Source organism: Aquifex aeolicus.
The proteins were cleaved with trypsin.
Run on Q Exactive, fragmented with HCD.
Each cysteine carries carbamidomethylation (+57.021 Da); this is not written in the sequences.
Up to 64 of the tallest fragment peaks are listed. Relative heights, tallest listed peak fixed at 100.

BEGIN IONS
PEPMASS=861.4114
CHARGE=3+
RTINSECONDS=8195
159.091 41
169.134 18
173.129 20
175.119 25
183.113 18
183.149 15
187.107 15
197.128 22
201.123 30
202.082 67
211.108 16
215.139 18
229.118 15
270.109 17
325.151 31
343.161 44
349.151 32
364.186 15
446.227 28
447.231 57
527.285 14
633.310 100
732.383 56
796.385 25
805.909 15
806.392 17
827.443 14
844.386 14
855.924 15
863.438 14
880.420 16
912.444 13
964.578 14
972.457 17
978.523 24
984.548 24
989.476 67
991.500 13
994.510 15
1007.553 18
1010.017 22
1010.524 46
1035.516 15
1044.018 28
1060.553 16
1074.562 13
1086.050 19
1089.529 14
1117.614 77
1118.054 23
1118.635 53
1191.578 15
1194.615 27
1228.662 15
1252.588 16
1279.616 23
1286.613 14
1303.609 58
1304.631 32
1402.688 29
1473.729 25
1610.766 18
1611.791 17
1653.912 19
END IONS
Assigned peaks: 175.119 (y1+ +R); 447.231 (y4+ +SAN); 633.310 (y5+ +W); 732.383 (y6+ +V); 989.476 (y8+ +QE); 1303.609 (y10+ +WQ); 1402.688 (y11+ +V); 1473.729 (y12+ +A); 1610.766 (y13+ +H); 805.909 (y13++); 1044.018 (y17++); 202.082 (b2+ +SN); 349.151 (b3+ +F); 972.457 (b8+); 1279.616 (b11+ +HAV); 844.386 (y7-NH3+); 1286.613 (y10-NH3+); 991.500 (y16-H2O++); 1035.516 (y17-NH3++); 201.123 (EV-CO internal); 211.108 (EV-H2O internal); 229.118 (EV internal); 364.186 (SYL internal); 159.091 (W immonium)
Assignment: SNFM[Oxidation]SYLIHAVWQQEVWSANR
Assignment confidence: 99%
Formula: C117H168N32O33S
Theoretical neutral mass: 2581.2172 Da
Precursor mass error: -1.9 ppm
Matched intensity: 47%
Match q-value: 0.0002
From protein: Ferredoxin oxidoreductase alpha subunit (forA2, O67229)
Position in protein: 234-254
Protein's organism: Aquifex aeolicus